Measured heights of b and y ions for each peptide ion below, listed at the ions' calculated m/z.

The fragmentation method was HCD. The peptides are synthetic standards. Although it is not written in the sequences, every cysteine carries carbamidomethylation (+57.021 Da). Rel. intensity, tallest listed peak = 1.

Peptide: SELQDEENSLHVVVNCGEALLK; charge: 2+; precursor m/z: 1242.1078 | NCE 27
[147.113]=0.13 = y1; [217.082]=0.12 = b2; [260.197]=0.27 = y2; [330.166]=0.11 = b3;
[373.281]=0.23 = y3; [444.318]=0.35 = y4; [458.225]=0.10 = b4; [573.251]=0.12 = b5;
[573.361]=0.06 = y5; [630.382]=0.14 = y6; [702.294]=0.14 = b6; [790.413]=0.14 = y7;
[831.337]=0.13 = b7; [904.456]=0.64 = y8; [945.380]=0.07 = b8; [955.986]=0.49 = y17^2;
[1003.524]=0.63 = y9; [1013.499]=0.17 = y18^2; [1020.452]=0.13 = b18^2; [1032.412]=0.15 = b9;
[1055.971]=0.33 = b19^2; [1077.528]=0.18 = y19^2; [1102.593]=1.00 = y10; [1112.513]=0.19 = b20^2;
[1134.070]=0.27 = y20^2; [1145.496]=0.08 = b10; [1169.055]=0.24 = b21^2; [1201.661]=0.52 = y11;
[1282.555]=0.47 = b11; [1338.720]=0.64 = y12; [1381.623]=0.69 = b12; [1451.804]=0.14 = y13;
[1480.691]=0.42 = b13; [1538.836]=0.13 = y14; [1579.760]=0.41 = b14; [1652.879]=0.10 = y15;
[1693.803]=0.08 = b15; [1781.921]=0.10 = y16

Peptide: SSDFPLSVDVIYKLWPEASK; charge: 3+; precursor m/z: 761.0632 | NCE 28
[147.113]=0.05 = y1; [175.071]=0.19 = b2; [234.145]=0.04 = y2; [290.098]=0.87 = b3;
[305.182]=0.07 = y3; [437.167]=0.16 = b4; [531.277]=0.33 = y5; [534.219]=0.03 = b5;
[717.357]=0.13 = y6; [724.893]=0.04 = y12^2; [726.374]=0.01 = b13^2; [774.427]=0.05 = y13^2;
[817.943]=0.18 = y14^2; [830.441]=0.09 = y7; [874.485]=0.12 = y15^2; [923.011]=1.00 = y16^2;
[958.536]=0.06 = y8; [996.546]=0.12 = y17^2; [1054.059]=0.10 = y18^2; [1121.599]=0.07 = y9;
[1234.683]=0.06 = y10; [1333.751]=0.01 = y11; [1448.778]=0.03 = y12

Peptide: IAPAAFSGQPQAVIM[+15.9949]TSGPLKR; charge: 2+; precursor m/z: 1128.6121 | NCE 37
[175.119]=0.65 = y1; [185.128]=0.26 = b2; [282.181]=0.35 = b3; [303.214]=0.17 = y2;
[353.218]=0.35 = b4; [424.255]=0.33 = b5; [513.351]=0.21 = y4; [570.372]=0.46 = y5;
[571.324]=0.08 = b6; [657.404]=0.51 = y6; [658.871]=0.07 = y12^2; [707.398]=0.23 = y13^2;
[758.452]=0.54 = y7; [843.436]=0.14 = b9; [843.454]=0.14 = y16^2; [905.487]=0.29 = y8;
[1018.571]=0.38 = y9; [1036.552]=0.10 = y20^2; [1117.640]=0.14 = y10; [1188.677]=0.19 = y11;
[1316.735]=0.08 = y12; [1413.788]=1.00 = y13; [1598.868]=0.07 = y15; [1599.820]=0.14 = b16;
[1685.900]=0.15 = y16

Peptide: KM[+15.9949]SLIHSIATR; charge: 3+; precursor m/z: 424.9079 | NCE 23
[175.119]=0.10 = y1; [276.138]=0.08 = b2; [342.693]=0.39 = y6^2; [347.204]=0.36 = y3;
[363.702]=0.61 = b6^2; [399.235]=0.60 = y7^2; [407.218]=0.34 = b7^2; [460.288]=0.36 = y4;
[463.760]=0.12 = b8^2; [476.254]=0.10 = b4; [499.279]=0.29 = b9^2; [499.293]=0.29 = y9^2;
[547.320]=1.00 = y5; [572.811]=0.55 = y10^2; [589.338]=0.45 = b5; [684.379]=0.18 = y6

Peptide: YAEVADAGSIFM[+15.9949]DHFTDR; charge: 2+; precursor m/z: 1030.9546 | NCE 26
[175.119]=0.30 = y1; [235.108]=0.42 = b2; [290.146]=0.11 = y2; [364.150]=1.00 = b3;
[391.194]=0.24 = y3; [463.219]=0.36 = b4; [534.256]=0.18 = b5; [538.262]=0.33 = y4;
[649.283]=0.31 = b6; [675.321]=0.54 = y5; [706.817]=0.20 = y12^2; [720.320]=0.21 = b7;
[764.330]=0.18 = y13^2; [790.348]=0.21 = y6; [799.849]=0.29 = y14^2; [849.383]=0.32 = y15^2;
[864.373]=0.11 = b9; [913.904]=0.24 = y16^2; [937.383]=0.20 = y7; [949.423]=0.10 = y17^2;
[977.457]=0.14 = b10; [1084.452]=0.63 = y8; [1197.536]=0.23 = y9; [1284.568]=0.31 = y10;
[1341.589]=0.66 = y11; [1412.626]=0.39 = y12; [1523.647]=0.14 = b14; [1527.653]=0.50 = y13;
[1598.690]=0.51 = y14; [1697.759]=0.11 = y15

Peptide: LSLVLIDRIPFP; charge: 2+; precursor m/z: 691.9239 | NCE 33
[116.071]=0.50 = y1; [201.123]=0.40 = b2; [263.139]=0.11 = y2; [314.207]=0.28 = b3;
[413.276]=0.24 = b4; [455.790]=0.06 = b8^2; [526.360]=0.04 = b5; [629.377]=0.15 = y5;
[744.404]=0.32 = y6; [857.488]=0.63 = y7; [910.572]=0.35 = b8; [970.572]=0.88 = y8;
[1023.656]=1.00 = b9; [1069.641]=0.34 = y9; [1182.724]=0.07 = y10; [1267.777]=0.13 = b11

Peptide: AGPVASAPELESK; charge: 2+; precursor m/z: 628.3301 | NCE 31
[129.066]=0.03 = b2; [147.113]=0.09 = y1; [226.119]=0.37 = b3; [234.145]=0.13 = y2;
[325.187]=0.26 = b4; [363.187]=0.09 = y3; [396.224]=0.21 = b5; [476.271]=0.11 = y4;
[483.256]=0.04 = b6; [515.774]=0.02 = y10^2; [554.293]=0.06 = b7; [564.301]=0.51 = y11^2;
[592.812]=0.04 = y12^2; [605.314]=0.02 = y5; [702.367]=0.66 = y6; [773.404]=0.29 = y7;
[860.436]=0.86 = y8; [931.473]=1.00 = y9; [1030.542]=0.17 = y10; [1127.594]=0.02 = y11

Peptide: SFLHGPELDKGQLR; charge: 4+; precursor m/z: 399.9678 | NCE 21
[175.119]=0.01 = y1; [235.108]=0.07 = b2; [237.145]=0.01 = y4^2; [243.129]=0.01 = b4^2;
[271.640]=0.01 = b5^2; [288.203]=0.01 = y2; [301.193]=0.03 = y5^2; [352.533]=0.03 = y9^3;
[358.706]=0.03 = y6^2; [371.540]=0.02 = y10^3; [384.687]=0.01 = b7^2; [415.248]=0.07 = y7^2;
[416.262]=0.01 = y3; [417.226]=0.25 = y11^3; [454.921]=1.00 = y12^3; [473.283]=0.05 = y4;
[479.769]=0.03 = y8^2; [485.251]=0.01 = b4; [503.944]=0.27 = y13^3; [528.296]=0.03 = y9^2;
[542.272]=0.01 = b5; [556.807]=0.27 = y10^2; [601.378]=0.01 = y5; [625.336]=0.06 = y11^2;
[716.405]=0.01 = y6; [768.367]=0.01 = b7; [829.489]=0.01 = y7

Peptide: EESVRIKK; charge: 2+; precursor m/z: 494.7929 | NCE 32
[147.113]=1.00 = y1; [259.092]=0.21 = b2; [275.208]=0.13 = y2; [346.124]=0.04 = b3;
[365.750]=0.21 = y6^2; [421.740]=0.19 = b7^2; [430.272]=0.18 = y7^2; [544.393]=0.13 = y4;
[601.294]=0.13 = b5; [643.461]=0.09 = y5; [730.493]=0.82 = y6; [842.473]=0.92 = b7;
[859.536]=0.12 = y7

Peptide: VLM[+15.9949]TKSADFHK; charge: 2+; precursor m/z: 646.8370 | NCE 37
[147.113]=0.52 = y1; [213.160]=0.88 = b2; [284.172]=0.72 = y2; [360.195]=0.23 = b3;
[416.719]=0.09 = y7^2; [431.240]=0.69 = y3; [461.243]=0.07 = b4; [467.243]=0.15 = y8^2;
[540.761]=0.33 = y9^2; [546.267]=0.17 = y4; [597.303]=0.27 = y10^2; [617.304]=0.23 = y5;
[704.336]=1.00 = y6; [832.431]=0.47 = y7; [862.434]=0.17 = b8; [933.479]=0.68 = y8;
[1009.502]=0.08 = b9; [1080.514]=0.20 = y9